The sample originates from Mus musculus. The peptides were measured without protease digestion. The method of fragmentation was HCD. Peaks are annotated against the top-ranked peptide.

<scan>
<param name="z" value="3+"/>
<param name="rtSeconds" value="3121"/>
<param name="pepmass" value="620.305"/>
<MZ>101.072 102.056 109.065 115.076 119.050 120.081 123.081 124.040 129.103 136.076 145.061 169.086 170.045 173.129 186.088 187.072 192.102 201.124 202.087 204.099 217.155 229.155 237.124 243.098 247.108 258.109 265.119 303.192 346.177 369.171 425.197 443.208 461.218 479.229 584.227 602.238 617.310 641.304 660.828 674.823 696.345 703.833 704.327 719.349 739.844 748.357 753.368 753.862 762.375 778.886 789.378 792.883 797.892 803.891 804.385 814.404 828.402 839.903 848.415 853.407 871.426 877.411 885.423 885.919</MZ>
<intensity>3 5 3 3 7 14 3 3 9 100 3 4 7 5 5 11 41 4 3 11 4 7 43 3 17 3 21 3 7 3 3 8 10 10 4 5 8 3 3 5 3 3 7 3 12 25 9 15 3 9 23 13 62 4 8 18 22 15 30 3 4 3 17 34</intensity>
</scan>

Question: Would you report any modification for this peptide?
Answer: Modifications to report: none.

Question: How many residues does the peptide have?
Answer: Peptide length = 16 residues.

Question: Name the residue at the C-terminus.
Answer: The residue is alanine (A).

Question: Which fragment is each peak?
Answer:
immonium F: 120.081
immonium Y: 136.076
int TV-CO: 173.129
y2-H2O: 186.088
y2-NH3: 187.072
int TV: 201.124
y2: 204.099
a2: 237.124
b2-H2O: 247.108
y3-NH3: 258.109
b2: 265.119
b3-H2O: 346.177
y5: 479.229
y11 2+: 617.310
b10 2+: 641.304
y12 2+: 674.823
b12 2+: 719.349
y13-NH3 2+: 739.844
y13 2+: 748.357
y14-NH3 2+: 789.378
b13 2+: 792.883
y14 2+: 797.892
b14 2+: 828.402
y15-NH3 2+: 839.903
y15 2+: 848.415
b15 2+: 885.423
b15 2+ isotope: 885.919

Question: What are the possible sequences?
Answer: YTVFDRDNNRVGFANA
Assignment confidence: 0.99

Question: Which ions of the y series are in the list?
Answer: y2, y5, y11, y12, y13, y14 and y15.

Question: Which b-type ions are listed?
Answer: b2, b10, b12, b13, b14 and b15.